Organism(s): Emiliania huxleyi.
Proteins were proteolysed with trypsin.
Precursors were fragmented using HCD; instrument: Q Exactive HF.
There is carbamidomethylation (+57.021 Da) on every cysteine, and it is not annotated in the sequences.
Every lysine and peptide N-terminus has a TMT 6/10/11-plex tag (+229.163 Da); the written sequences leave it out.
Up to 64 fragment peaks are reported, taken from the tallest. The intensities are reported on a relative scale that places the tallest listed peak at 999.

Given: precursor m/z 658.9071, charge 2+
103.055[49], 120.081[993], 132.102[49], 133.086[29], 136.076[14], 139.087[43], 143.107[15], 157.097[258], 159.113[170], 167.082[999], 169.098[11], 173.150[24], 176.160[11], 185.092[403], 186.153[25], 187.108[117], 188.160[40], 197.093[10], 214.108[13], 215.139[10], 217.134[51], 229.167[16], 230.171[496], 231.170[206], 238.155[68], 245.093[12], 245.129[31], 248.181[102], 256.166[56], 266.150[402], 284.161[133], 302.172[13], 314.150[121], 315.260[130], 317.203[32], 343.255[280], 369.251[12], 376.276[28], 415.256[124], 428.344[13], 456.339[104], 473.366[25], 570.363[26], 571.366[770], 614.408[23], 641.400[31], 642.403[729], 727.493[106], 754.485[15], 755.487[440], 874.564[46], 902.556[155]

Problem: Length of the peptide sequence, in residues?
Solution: Its length is 10 residues.

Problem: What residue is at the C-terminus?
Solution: The residue is leucine or isoleucine (L/I).

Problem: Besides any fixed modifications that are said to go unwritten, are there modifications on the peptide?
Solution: None.

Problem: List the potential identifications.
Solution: {"IIDALFPSVL": 0.99}

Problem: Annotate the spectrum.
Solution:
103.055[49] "n/a", 120.081[993] "imm. F", 132.102[49] "y_1", 133.086[29] "n/a", 136.076[14] "n/a", 139.087[43] "n/a", 143.107[15] "n/a", 157.097[258] "int(PS-CO)", 159.113[170] "int(SV-CO)", 167.082[999] "int(PS-H2O)", 169.098[11] "int(SV-H2O)", 173.150[24] "n/a", 176.160[11] "n/a", 185.092[403] "int(PS)", 186.153[25] "n/a", 187.108[117] "int(SV)", 188.160[40] "n/a", 197.093[10] "n/a", 214.108[13] "n/a", 215.139[10] "n/a", 217.134[51] "int(FP-CO)", 229.167[16] "n/a", 230.171[496] "intact tag", 231.170[206] "y_2", 238.155[68] "n/a", 245.093[12] "n/a", 245.129[31] "int(FP)", 248.181[102] "n/a", 256.166[56] "n/a", 266.150[402] "int(PSV-H2O)", 284.161[133] "int(PSV)", 302.172[13] "n/a", 314.150[121] "n/a", 315.260[130] "a_1", 317.203[32] "n/a", 343.255[280] "b_1", 369.251[12] "n/a", 376.276[28] "n/a", 415.256[124] "y_4", 428.344[13] "a_2", 456.339[104] "b_2", 473.366[25] "n/a", 570.363[26] "n/a", 571.366[770] "b_3", 614.408[23] "a_4", 641.400[31] "n/a", 642.403[729] "b_4", 727.493[106] "a_5", 754.485[15] "n/a", 755.487[440] "b_5", 874.564[46] "a_6", 902.556[155] "b_6"

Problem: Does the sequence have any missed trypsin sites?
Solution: No missed cleavages.

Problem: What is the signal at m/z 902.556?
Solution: Ion: b_6. m/z: 902.556. Corresponds to the first 6 residues (IIDALF), charge 1+.